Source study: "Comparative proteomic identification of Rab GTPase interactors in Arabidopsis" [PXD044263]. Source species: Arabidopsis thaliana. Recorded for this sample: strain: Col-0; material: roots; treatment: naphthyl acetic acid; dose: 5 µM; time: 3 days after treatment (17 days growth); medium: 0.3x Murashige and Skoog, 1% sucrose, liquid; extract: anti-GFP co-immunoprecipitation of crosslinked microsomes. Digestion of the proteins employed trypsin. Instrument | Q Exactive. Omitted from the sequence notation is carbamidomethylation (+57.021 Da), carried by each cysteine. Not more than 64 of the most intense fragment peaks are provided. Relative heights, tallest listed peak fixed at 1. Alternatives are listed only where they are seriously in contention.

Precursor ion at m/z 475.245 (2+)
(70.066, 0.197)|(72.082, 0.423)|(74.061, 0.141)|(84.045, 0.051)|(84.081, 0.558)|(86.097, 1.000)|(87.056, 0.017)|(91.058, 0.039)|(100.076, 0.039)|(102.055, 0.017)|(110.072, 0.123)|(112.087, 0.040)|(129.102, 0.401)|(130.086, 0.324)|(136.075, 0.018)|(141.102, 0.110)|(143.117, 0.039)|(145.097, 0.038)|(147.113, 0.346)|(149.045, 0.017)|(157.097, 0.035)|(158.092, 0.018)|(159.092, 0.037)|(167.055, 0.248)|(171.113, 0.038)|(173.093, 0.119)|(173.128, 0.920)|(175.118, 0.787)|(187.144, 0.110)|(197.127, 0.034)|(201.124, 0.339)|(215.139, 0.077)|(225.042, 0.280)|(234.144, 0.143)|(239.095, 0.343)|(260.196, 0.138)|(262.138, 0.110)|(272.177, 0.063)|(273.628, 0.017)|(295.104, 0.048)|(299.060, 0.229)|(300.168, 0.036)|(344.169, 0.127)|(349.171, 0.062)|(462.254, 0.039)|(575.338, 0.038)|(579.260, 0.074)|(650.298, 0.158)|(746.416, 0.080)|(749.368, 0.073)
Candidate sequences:
- SLVATEN(+0.98)SK [99%]
Mods: deamidation on N7
Formula: C39H68N10O17
Share of listed intensity explained: 60%
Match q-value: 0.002
Measured neutral mass: 948.475 Da
Residues whose order the peaks leave open: S1-L2, T5-E6
Marked peaks:
m/z 72.082: imm(V)
m/z 74.061: imm(T)
m/z 84.045: imm(E-H2O)
m/z 84.081: imm(K-NH3)
m/z 86.097: imm(L/I)
m/z 102.055: imm(E)
m/z 129.102: y1-H2O+
m/z 130.086: y1-NH3+
m/z 143.117: int(VA-CO)
m/z 145.097: int(AT-CO)
m/z 147.113: y1+
m/z 171.113: int(VA)
m/z 173.093: int(AT)
m/z 173.128: a2+
m/z 201.124: b2+
m/z 234.144: y2+
m/z 349.171: y3+
m/z 579.260: y5+
m/z 650.298: y6+
m/z 749.368: y7+